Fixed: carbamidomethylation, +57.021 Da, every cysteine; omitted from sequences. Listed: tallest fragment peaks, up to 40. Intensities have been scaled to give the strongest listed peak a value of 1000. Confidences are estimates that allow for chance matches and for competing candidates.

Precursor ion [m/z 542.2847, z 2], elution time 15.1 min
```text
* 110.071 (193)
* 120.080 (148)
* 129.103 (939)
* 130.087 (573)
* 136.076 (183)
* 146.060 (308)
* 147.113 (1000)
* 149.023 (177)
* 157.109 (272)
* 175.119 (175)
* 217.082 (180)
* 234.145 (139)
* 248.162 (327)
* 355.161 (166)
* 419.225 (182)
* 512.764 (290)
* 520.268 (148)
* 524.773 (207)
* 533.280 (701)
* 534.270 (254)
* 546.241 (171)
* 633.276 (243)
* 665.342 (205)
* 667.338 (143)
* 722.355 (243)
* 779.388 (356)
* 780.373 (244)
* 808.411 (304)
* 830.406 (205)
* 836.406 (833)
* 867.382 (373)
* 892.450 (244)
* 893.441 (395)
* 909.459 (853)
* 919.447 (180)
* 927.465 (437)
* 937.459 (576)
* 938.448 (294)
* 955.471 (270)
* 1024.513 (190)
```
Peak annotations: 147.113 = y1, 248.162 = y2, 419.225 = y5, 667.338 = y7, 665.342 = b5, 722.355 = b6, 779.388 = b7, 836.406 = b8, 937.459 = b9, 129.103 = y1-H2O, 130.087 = y1-NH3, 919.447 = b9-H2O, 808.411 = a8, 909.459 = a9, 533.280 = precursor-H2O^2, 120.080 = immonium F, 136.076 = immonium Y
Suggested sequence: YPRTFGGGTK (0.99)
Mods: none | Chemical formula: C49H74N14O14 | Monoisotopic mass: 1082.5509 Da | Precursor neutral mass: 1082.555 Da | Cleavage: one end was not made by the enzyme | Stretches of unproven order: Y1-R3, T4-F5

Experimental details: enzyme=trypsin. Fragmentation was carried out by HCD, with Orbitrap Fusion Lumos as the instrument.